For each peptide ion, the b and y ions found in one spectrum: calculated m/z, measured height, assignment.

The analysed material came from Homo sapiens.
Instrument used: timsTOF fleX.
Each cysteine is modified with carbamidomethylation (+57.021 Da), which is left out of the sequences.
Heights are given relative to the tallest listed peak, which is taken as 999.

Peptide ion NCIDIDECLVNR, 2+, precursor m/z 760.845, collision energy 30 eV
275.081 999 b2
289.162 620 y2
388.165 543 b3
388.230 269 y3
501.314 306 y4
503.192 324 b4
616.276 315 b5
661.345 301 y5
731.303 324 b6
790.388 287 y6
860.345 351 b7
905.415 379 y7
1018.499 201 y8
1020.376 160 b8
1133.460 41 b9
1133.526 297 y9
1232.529 137 b10
1246.610 128 y10
1346.572 228 b11

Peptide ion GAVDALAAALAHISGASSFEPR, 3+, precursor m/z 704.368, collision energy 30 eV
343.161 478 b4
414.198 360 b5
527.282 275 b6
548.283 104 y4
598.320 374 b7
629.812 402 y12(2+)
635.315 204 y5
669.357 374 b8
686.354 819 y13(2+)
695.378 279 b16(2+)
721.873 478 y14(2+)
722.347 194 y6
740.394 161 b9
757.392 649 y15(2+)
792.910 525 y16(2+)
793.384 317 y7
849.452 653 y17(2+)
850.405 241 y8
853.478 142 b10
884.971 999 y18(2+)
937.437 426 y9
942.484 417 y19(2+)
992.018 284 y20(2+)
1050.521 185 y10
1061.574 232 b12
1187.580 279 y11
1258.617 237 y12

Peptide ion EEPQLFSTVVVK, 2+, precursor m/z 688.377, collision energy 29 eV
345.250 620 y3
444.318 536 y4
484.204 757 b4
545.366 747 y5
597.288 841 b5
632.398 999 y6
779.466 862 y7
892.550 725 y8
1117.662 305 y10

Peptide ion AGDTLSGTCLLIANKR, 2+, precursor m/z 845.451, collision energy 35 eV
345.140 999 b4
458.225 303 b5
488.294 658 y4
601.378 885 y5
703.326 645 b8
827.546 493 y7
976.440 594 b10
1089.525 531 b11
1145.646 632 y10
1232.678 531 y11
1345.762 974 y12

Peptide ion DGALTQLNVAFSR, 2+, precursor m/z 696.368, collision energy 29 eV
244.093 500 b3
262.151 91 y2
357.177 908 b4
409.219 999 y3
458.225 654 b5
480.257 572 y4
579.325 509 y5
586.283 844 b6
693.368 908 y6
699.367 254 b7
806.452 645 y7
813.410 100 b8
912.479 645 b9
934.510 772 y8
983.516 590 b10
1035.558 799 y9
1130.584 300 b11
1148.642 427 y10
1217.616 82 b12

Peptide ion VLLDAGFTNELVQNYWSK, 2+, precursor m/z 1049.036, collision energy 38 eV
420.224 999 y3
441.271 656 b4
512.308 905 b5
697.330 562 y5
716.398 229 b7
817.445 791 b8
825.389 510 y6
924.457 375 y7
931.488 198 b9
1037.542 884 y8
1272.683 687 b12
1280.627 302 y10
1381.675 343 y11

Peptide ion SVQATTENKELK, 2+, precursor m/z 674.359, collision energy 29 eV
260.197 999 y2
315.166 574 b3
487.251 551 b5
517.334 919 y4
717.341 574 b7
760.420 299 y6
861.468 241 y7
962.515 517 y8
1033.552 700 y9
1088.522 712 b10
1161.611 287 y10

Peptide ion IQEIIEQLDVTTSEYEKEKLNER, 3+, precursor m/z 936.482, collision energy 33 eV
242.150 999 b2
371.193 383 b3
484.277 316 b4
597.361 425 b5
604.817 958 y9(2+)
726.403 375 b6
854.462 400 b7
1041.521 666 y17(2+)
1106.042 475 y18(2+)
1162.584 425 y19(2+)
1219.126 549 y20(2+)
1283.648 500 y21(2+)

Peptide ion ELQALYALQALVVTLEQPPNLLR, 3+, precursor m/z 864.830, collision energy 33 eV
355.221 799 y6(2+)
555.314 704 b5
590.838 143 y10(2+)
709.436 999 y6
718.377 485 b6
837.494 495 y7
902.498 904 b8
966.537 409 y8
1019.588 723 y18(2+)
1079.621 571 y9
1111.649 409 y20(2+)
1180.668 181 y10
1214.678 247 b11

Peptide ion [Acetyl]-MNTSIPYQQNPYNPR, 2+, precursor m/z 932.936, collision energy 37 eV
272.172 635 y2
386.215 775 y3
389.149 961 b3
476.181 961 b4
549.278 728 y4
589.265 654 b5
646.331 644 y5
760.374 551 y6
888.432 458 y7
977.440 93 b8
1016.491 654 y8
1105.498 579 b9
1219.541 999 b10
1276.607 598 y10